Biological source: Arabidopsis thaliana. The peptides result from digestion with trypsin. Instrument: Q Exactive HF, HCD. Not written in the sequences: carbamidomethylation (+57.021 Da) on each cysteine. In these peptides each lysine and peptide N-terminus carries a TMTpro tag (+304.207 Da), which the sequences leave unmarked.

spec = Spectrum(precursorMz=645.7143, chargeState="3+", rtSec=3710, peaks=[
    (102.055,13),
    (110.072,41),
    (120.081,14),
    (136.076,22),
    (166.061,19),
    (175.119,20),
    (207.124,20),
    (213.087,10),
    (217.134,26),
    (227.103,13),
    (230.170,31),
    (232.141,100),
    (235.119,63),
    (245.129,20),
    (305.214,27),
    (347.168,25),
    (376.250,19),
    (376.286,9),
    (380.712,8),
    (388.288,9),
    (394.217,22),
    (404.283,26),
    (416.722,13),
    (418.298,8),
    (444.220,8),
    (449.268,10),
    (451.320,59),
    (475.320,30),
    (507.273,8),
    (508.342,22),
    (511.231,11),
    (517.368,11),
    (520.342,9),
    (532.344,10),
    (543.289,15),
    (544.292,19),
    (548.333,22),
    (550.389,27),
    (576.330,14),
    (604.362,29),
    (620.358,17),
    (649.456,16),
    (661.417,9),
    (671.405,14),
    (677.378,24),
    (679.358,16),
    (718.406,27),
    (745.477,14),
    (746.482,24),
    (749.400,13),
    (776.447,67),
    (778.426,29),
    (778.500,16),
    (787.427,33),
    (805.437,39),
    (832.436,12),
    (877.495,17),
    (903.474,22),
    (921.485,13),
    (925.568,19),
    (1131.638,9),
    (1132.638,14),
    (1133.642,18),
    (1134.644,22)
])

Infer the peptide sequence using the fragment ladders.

The precursor is at m/z 645.7143, its charge is 3+, and its neutral mass is 1934.121 Da.

y ions, from the C-terminus, starting at water plus a proton (19.018):
y1 451.320: +432.302 = K(+304.21)
y2 550.389: +99.069 = V
y3 649.456: +99.067 = V
y4 778.500: +129.044 = E
y5 925.568: +147.068 = F
Gap from the last y ion to MH+: 1009.56 = a gap, not read here

b series (read from the N-terminus; start 1.007, a proton):
b2 449.268: +448.261 = a gap that may be G + S, after taking off the terminal +304.21 (this step gives no order)
b3 548.333: +99.065 = V
b4 661.417: +113.084 = L/I
b5 776.447: +115.030 = D

The complement of y 925.568 lies 234.12 from b 776.447: a gap that may be H + P (this step gives no order)

Partial sequence: <gap 448.261>VLD<gap 234.12>FEVVK. Mass does not tell L from I, so L stands for either.

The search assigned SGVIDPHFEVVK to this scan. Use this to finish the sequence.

448.261 = [TMTpro]-SG (calculated 448.261)
234.12 = PH (calculated 234.112)
Total: 1934.112 Da calculated, 1934.121 Da from the precursor.

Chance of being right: 0.99
Peak assignments: imm(E) (102.055); imm(H) (110.072); imm(F) (120.081); tag ion (305.214); b2 (449.268); y1 (451.320); internal PHFE (511.231); a3 (520.342); b3 (548.333); y2 (550.389); y3 (649.456); b4 (661.417); b5 (776.447); y4 (778.500); y5 (925.568)